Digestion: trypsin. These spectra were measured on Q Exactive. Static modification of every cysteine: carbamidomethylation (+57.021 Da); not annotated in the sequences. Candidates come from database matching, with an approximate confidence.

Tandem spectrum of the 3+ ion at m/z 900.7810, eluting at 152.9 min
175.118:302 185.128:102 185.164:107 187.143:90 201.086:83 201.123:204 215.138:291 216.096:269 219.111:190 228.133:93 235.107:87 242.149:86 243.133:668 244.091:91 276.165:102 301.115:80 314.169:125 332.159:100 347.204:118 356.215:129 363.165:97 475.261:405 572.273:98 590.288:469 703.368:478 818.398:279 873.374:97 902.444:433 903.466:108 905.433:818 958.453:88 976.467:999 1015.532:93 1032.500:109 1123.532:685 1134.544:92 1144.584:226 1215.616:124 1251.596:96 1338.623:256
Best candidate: LELAQFAELEAFSQFASDLDQATR
Probability correct: 0.99
PTMs: none
Formula: C120H182N30O41
Mass error: +4.9 ppm
Matched intensity: 88%
Cleavages seen: 18 of 23
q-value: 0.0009
Neutral mass: 2699.321 Da
Stretches of unproven order: L1-E2, A4-E8
What each peak is: y1 (175.118); int LA (185.128); int AE (201.086); a2 (215.138); int SQ (216.096); int FA (219.111); int FS (235.107); b2 (243.133); int DQ (244.091); y2 (276.165); int ELA (314.169); y3 (347.204); b3 (356.215); int FSQ (363.165); y4 (475.261); y5-H2O (572.273); y5 (590.288); y6 (703.368); y7 (818.398); b8 (902.444); y8 (905.433); y9-H2O (958.453); y9 (976.467); b9 (1015.532); y10 (1123.532); b10 (1144.584); b11 (1215.616); y11 (1251.596); y12 (1338.623)